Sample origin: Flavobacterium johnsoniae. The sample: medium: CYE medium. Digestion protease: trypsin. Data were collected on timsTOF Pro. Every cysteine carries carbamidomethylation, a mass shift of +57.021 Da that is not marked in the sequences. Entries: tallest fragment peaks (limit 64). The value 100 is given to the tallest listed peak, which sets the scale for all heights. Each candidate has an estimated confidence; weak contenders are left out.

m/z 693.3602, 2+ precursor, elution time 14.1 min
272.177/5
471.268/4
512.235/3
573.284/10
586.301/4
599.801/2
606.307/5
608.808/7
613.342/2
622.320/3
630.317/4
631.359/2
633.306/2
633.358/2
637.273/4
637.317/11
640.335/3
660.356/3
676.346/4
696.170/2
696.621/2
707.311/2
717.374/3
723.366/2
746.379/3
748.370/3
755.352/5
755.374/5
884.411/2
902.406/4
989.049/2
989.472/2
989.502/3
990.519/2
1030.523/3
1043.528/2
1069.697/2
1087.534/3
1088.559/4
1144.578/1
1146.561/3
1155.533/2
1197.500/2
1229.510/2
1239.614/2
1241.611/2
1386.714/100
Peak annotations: 512.235 [y4], 640.335 [y5], 755.352 [y6], 1030.523 [y8], 1087.534 [y9], 1144.578 [y10], 631.359 [b7], 746.379 [b8], 989.502 [b10], 1239.614 [b12], 622.320 [y5-H2O], 884.411 [y7-H2O], 599.801 [y11-NH3++], 613.342 [b7-H2O]
Suggested sequence: IGAGGKFDKDSYK
Confidence: 99%
Modified residues: none | Molecular formula: C62H96N16O20 | Matched intensity: 15% | Bonds covered: 8 of 12 | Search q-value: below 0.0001 | Protein match: DNA gyrase subunit B (gyrB, A0A1M7C1Y7) | Location: 102-114 | Protein's organism: Flavobacterium johnsoniae | Observed mass: 1384.706 Da